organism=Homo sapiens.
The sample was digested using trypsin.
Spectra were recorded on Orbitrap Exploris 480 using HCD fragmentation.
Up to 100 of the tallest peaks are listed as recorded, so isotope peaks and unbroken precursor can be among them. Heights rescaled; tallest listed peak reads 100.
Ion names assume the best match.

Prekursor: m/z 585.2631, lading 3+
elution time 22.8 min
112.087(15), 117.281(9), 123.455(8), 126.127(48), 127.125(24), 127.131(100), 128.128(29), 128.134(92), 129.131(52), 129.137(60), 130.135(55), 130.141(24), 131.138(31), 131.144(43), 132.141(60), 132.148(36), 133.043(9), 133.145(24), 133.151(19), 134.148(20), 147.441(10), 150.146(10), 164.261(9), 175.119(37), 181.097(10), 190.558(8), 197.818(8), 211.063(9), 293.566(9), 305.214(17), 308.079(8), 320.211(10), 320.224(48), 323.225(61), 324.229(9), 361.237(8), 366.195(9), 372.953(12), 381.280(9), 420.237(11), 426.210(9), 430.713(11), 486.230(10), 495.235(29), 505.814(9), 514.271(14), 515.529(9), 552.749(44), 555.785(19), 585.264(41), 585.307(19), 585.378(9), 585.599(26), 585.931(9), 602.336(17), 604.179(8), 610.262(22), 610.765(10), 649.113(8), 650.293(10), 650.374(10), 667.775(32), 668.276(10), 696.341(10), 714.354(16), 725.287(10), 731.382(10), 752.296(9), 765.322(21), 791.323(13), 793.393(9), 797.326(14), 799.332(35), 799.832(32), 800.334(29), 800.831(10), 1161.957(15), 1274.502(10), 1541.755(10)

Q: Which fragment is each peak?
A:
ion	m/z
y1 +R	175.119
y5	602.336
y6 +E	731.382
y6(2+)	366.195
y7(2+) +E	430.713
y8(2+) +E	495.235
y9(2+) +D	552.749
y10(2+) +D	610.262
y11(2+) +D	667.775
b1 +[+304.2071]-N[+0.9840]	420.237
b3 +DD	650.293
b4 +D	765.322
y4-NH3	514.271
y6-NH3	714.354
y8-H2O(2+)	486.230
precursor(3+)	585.264
imm(R-NH3)	112.087
tag ion	305.214
reporter ion	126.127
reporter ion	127.125
reporter ion	127.131
reporter ion	128.128
reporter ion	128.134
reporter ion	129.131
reporter ion	129.137
reporter ion	130.135
reporter ion	130.141
reporter ion	131.138
reporter ion	131.144
reporter ion	132.141
reporter ion	132.148
reporter ion	133.145
reporter ion	133.151
reporter ion	134.148
precursor(3+) 13C	585.599
precursor(3+) 13C2	585.931
y10(2+) 13C	610.765
y11(2+) 13C	668.276

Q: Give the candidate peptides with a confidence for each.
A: [+304.2071]-N[+0.9840]DDDEEEAARER - 99%

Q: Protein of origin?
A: Caldesmon (CALD1, Q05682), residues 30 to 41.

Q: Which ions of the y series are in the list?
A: y1, y5, y6, y7, y8, y9, y10 and y11.

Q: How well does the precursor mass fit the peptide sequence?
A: That is an error of -2.8 ppm, since the calculated m/z is 585.2647.

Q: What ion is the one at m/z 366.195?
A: The ion y6(2+) accounts for m/z 366.195: the last 6 residues (EAARER), charge 2+.